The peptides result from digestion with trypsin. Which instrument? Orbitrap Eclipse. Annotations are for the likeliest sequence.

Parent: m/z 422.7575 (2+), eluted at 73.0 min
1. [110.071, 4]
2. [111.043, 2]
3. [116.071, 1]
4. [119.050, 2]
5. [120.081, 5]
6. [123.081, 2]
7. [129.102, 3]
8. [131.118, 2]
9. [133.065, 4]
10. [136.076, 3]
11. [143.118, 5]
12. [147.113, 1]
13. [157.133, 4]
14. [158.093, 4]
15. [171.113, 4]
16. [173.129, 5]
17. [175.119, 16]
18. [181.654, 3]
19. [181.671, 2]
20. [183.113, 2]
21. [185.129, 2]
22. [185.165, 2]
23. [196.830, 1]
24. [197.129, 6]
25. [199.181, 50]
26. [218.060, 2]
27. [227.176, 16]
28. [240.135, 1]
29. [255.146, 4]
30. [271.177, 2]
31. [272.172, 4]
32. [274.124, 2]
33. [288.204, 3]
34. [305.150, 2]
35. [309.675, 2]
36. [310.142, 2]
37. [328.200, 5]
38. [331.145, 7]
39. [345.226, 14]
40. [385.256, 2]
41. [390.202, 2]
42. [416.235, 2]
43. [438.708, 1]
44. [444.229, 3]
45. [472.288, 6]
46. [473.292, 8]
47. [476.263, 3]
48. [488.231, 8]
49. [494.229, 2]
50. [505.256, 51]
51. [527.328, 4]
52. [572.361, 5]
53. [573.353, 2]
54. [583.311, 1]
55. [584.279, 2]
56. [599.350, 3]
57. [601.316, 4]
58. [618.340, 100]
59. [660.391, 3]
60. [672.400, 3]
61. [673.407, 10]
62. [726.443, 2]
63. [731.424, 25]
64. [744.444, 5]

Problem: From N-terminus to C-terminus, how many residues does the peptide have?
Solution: 7 amino acid residues.

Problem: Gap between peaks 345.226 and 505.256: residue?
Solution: Delta = 160.030; match: cysteine (C) with carbamidomethylation (residue mass 160.031).

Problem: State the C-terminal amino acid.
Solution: R, that is, arginine.

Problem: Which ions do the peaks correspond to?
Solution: {"175.119": "y(1) +R", "288.204": "y(2) +I", "345.226": "y(3) +G", "505.256": "y(4) +C(+57.02)", "618.340": "y(5) +L", "309.675": "y(5) 2+", "731.424": "y(6) +L", "227.176": "b(2) +LL", "158.093": "y(1)-NH3", "271.177": "y(2)-NH3", "328.200": "y(3)-NH3", "488.231": "y(4)-NH3", "601.316": "y(5)-NH3", "199.181": "a(2)", "143.118": "int. GI-CO", "171.113": "int. GI", "218.060": "int. C(+57.02)G", "274.124": "int. LC(+57.02)", "331.145": "int. LC(+57.02)G", "444.229": "int. LLC(+57.02)G"}

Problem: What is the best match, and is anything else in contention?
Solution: LLLC(+57.02)GIR
Probability correct: 99%

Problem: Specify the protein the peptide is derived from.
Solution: Phenylalanine--tRNA ligase beta subunit (pheT, P9WFU1), residues 248 to 254.

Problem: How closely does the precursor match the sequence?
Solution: The m/z calculates to 422.7573, so the error is +0.5 ppm.

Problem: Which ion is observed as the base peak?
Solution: mz=618.340; ion=y(5); description=the last 5 residues (LCGIR), charge 1+

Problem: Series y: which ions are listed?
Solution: y1, y2, y3, y4, y5 and y6.